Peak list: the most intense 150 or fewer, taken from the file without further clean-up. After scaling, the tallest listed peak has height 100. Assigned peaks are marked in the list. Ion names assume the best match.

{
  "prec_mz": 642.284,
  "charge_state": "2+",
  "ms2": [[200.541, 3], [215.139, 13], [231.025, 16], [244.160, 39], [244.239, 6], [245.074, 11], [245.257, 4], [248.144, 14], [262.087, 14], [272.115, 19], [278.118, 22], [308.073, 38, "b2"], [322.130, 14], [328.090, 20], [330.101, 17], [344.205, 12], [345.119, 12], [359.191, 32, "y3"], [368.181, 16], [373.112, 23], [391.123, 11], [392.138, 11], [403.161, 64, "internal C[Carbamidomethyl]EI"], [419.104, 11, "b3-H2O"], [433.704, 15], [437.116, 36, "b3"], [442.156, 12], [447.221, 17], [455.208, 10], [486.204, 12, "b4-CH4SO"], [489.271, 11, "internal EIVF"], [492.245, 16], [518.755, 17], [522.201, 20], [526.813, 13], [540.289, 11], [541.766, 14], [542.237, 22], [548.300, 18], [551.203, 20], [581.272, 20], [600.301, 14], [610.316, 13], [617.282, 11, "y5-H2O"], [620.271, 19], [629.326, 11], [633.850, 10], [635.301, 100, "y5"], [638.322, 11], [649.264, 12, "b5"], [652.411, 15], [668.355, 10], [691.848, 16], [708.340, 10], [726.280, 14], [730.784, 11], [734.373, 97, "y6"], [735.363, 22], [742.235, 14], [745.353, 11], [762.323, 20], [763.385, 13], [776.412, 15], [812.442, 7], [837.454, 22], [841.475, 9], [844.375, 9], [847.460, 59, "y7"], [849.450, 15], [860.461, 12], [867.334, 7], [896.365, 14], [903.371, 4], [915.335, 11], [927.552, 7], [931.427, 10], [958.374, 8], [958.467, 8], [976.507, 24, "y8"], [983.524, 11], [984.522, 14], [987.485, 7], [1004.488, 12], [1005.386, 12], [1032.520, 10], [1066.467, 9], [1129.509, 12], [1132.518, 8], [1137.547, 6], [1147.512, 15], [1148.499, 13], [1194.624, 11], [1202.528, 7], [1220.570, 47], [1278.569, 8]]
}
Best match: M[Oxidation]C[Carbamidomethyl]EIVFEDPK - 0.99
Modifications: oxidation on M1 and carbamidomethylation on C2; Chemical formula: C55H86N12O19S2; Theoretical neutral mass: 1282.5574 Da; Cleavages seen: 5 of 9; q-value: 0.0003; Measured neutral mass: 1282.553 Da; Order not shown by the fragments: M1-C2, F6-E7, D8-K10

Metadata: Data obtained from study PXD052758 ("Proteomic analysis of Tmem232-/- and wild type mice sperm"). Sample: Mus musculus. Experimental condition: material: sperm from caudal epididymis; time: 8 weeks old; multiplexed genotypes: Tmem232 knockout and wild type. Digestion: trypsin. Measurements were performed with timsTOF Pro as the instrument. Fragments with a clear isotope pattern were recalculated as singly charged ions.